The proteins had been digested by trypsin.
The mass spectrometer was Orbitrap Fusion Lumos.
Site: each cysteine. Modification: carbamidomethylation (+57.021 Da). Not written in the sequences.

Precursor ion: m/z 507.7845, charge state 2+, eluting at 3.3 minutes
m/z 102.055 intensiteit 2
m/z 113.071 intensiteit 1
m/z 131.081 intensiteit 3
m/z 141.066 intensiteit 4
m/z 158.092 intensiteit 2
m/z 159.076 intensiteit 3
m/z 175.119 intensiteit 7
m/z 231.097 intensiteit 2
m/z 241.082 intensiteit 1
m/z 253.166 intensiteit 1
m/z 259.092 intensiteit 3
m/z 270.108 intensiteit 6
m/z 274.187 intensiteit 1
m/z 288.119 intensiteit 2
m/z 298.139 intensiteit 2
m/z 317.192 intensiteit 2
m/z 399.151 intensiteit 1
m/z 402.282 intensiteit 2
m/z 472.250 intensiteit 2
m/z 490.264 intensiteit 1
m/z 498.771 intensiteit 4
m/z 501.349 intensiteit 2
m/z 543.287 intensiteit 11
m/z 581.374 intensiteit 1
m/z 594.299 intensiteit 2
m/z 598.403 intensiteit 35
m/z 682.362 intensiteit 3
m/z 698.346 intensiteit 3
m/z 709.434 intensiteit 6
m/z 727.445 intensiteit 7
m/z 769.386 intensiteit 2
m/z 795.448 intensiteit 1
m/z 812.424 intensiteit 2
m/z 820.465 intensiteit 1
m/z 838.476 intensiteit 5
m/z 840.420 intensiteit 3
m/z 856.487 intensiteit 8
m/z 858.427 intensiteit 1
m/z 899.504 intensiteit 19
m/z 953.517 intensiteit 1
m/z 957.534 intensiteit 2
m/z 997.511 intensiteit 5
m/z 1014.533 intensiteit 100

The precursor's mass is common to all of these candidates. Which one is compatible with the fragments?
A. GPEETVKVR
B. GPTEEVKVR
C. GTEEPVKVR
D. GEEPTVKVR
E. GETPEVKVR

(C)

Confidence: 0.99
Peak assignments: 175.119 y1, 274.187 y2, 402.282 y3, 501.349 y4, 598.403 y5, 727.445 y6, 856.487 y7, 957.534 y8, 159.076 b2, 288.119 b3, 158.092 y1-NH3, 581.374 y5-NH3, 709.434 y6-H2O, 838.476 y7-H2O, 141.066 b2-H2O, 270.108 b3-H2O, 399.151 b4-H2O, 131.081 a2, 102.055 Imm-E